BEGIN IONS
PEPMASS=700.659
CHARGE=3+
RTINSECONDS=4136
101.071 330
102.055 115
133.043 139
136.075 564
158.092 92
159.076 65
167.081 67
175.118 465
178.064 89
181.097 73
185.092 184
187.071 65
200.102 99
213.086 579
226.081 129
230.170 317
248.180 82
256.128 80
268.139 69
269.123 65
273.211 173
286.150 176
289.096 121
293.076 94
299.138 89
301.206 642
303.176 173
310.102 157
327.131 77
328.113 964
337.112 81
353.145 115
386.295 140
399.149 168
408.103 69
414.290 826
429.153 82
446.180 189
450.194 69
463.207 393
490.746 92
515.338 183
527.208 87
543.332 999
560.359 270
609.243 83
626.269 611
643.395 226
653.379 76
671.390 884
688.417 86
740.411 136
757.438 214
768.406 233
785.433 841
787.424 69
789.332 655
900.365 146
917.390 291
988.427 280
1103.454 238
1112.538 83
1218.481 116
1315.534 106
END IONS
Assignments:
ion	m/z
immonium Q	101.07
immonium E	102.06
immonium C(cam)	133.04
immonium Y	136.08
y1-NH3	158.09
internal DA-CO	159.08
y1	175.12
internal PD-CO	185.09
internal DA	187.07
internal AQ	200.10
internal PD	213.09
whole tag	230.17
a1	273.21
y2-NH3	286.15
internal C[Carbamidomethyl]Q	289.10
internal YY-CO	299.14
b1	301.21
y2	303.18
internal YY	327.13
internal PDD	328.11
a2	386.30
internal PDDA	399.15
b2	414.29
y3-NH3	446.18
y3	463.21
a3	515.34
internal PDDAQ	527.21
b3	543.33
y4-NH3	609.24
y4	626.27
a4	643.40
b4-H2O	653.38
b4	671.39
a5	757.44
b5-NH3	768.41
b5	785.43
y5	789.33
y6-NH3	900.37
y6	917.39
y7	988.43
y8	1103.45
b8	1112.54
y9	1218.48
y10	1315.53
Peptide: [TMT6plex]-ALEQNPDDAQYYC[Carbamidomethyl]QR
Match confidence: secure, 99%
Mods: a TMT 6/10/11-plex tag on the N-terminus and carbamidomethylation on C13
Molecular formula: C86[13C]4H135N24[15N]O31S
Calculated monoisotopic mass: 2098.9581 Da
Matched intensity: 87%
Bond coverage: 14 of 14
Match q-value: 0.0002
Source protein: Protein SGT1 homolog (Sugt1, Q9CX34)
Taxon: Mus musculus

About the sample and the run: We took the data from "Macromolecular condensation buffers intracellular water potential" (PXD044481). organism=Mus musculus. Primary mouse lung fibroblasts were adapted for two weeks to different temperatures and medium osmolarities to study proteome and phosphoproteome adaptation to changes in water potential. Ten samples (five conditions in duplicate) were TMT-labelled, pooled and fractionated. Experimental condition: material: primary lung fibroblasts; tmt channels: control, hypoosmotic, hyperosmotic, low temperature, high temperature (duplicates) mixed in one run. The protein sample was treated with trypsin for digestion. Note that the data were acquired on Q Exactive with HCD fragmentation.